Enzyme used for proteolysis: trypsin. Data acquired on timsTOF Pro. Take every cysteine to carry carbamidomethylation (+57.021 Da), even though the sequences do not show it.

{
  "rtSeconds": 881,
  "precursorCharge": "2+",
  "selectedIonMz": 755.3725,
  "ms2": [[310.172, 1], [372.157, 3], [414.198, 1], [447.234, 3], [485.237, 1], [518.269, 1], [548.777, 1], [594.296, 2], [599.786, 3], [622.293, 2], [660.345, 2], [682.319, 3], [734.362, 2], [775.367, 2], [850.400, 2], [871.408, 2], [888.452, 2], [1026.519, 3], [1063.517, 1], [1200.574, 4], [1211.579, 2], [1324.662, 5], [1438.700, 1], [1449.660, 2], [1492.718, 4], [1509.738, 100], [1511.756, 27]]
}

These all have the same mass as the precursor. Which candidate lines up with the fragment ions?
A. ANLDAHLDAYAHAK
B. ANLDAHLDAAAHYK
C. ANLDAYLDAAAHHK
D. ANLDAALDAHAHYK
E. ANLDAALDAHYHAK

B.

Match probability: 99%
Ion assignments:
310.172 y2
447.234 y3
518.269 y4
660.345 y6
775.367 y7
888.452 y8
548.777 y10^2
1211.579 y11
1324.662 y12
1438.700 y13
414.198 b4
485.237 b5
622.293 b6
850.400 b8
1063.517 b11
1200.574 b12
682.319 b13^2
594.296 a6
1509.738 p